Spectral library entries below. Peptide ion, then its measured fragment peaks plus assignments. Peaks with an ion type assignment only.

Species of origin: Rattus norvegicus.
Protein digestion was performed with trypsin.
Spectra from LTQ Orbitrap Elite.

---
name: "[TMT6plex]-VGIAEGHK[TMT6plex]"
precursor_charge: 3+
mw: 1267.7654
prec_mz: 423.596
ions:
  102.055: 0.204  # imm E
  110.071: 0.771  # imm H
  167.093: 0.100  # internal GH-CO
  195.088: 0.116  # internal GH
  201.087: 0.046  # internal AE
  230.170: 0.633  # cleaved tag
  257.171: 0.536  # y2^2
  285.682: 0.144  # y3^2
  301.244: 0.100  # a1
  329.239: 0.148  # b1
  341.198: 0.080  # y4-H2O^2
  350.202: 0.044  # y4^2
  376.276: 1.000  # y1
  386.260: 0.447  # b2
  471.350: 0.233  # a3
  499.344: 0.559  # b3
  513.335: 0.195  # y2
  570.355: 0.148  # y3
  671.430: 0.095  # a5
  699.428: 0.174  # b5
  756.446: 0.233  # b6
  770.433: 0.062  # y5
Estimated probability: 99%

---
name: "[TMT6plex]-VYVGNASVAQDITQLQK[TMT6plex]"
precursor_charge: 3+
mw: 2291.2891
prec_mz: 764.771
ions:
  101.071: 0.245  # imm Q
  200.103: 0.249  # internal AQ
  230.113: 0.193  # internal TQ
  230.170: 0.645  # cleaved tag
  244.093: 0.296  # internal QD
  315.130: 0.339  # internal AQD
  329.239: 0.194  # b1
  376.275: 0.827  # y1
  487.312: 0.121  # y2-NH3
  492.301: 0.283  # b2
  504.334: 1.000  # y2
  591.370: 0.400  # b3
  617.418: 0.759  # y3
  648.392: 0.221  # b4
  745.479: 0.340  # y4
  762.435: 0.457  # b5
  833.470: 0.396  # b6
  846.524: 0.513  # y5
  902.494: 0.573  # b7-H2O
  920.503: 0.656  # b7
  959.609: 0.176  # y6
  1019.573: 0.434  # b8
  1090.608: 0.248  # b9
Estimated probability: 99%

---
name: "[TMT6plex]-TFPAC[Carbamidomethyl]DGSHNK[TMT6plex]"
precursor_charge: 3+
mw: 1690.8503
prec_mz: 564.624
ions:
  110.072: 0.820  # imm H
  133.043: 0.091  # imm C(cam)
  230.170: 1.000  # cleaved tag
  314.192: 0.200  # y3^2
  331.219: 0.119  # b1
  376.276: 0.401  # y1
  478.287: 0.322  # b2
  490.319: 0.549  # y2
  627.377: 0.097  # y3
  646.377: 0.179  # b4
  921.435: 0.087  # b6
Estimated probability: 99%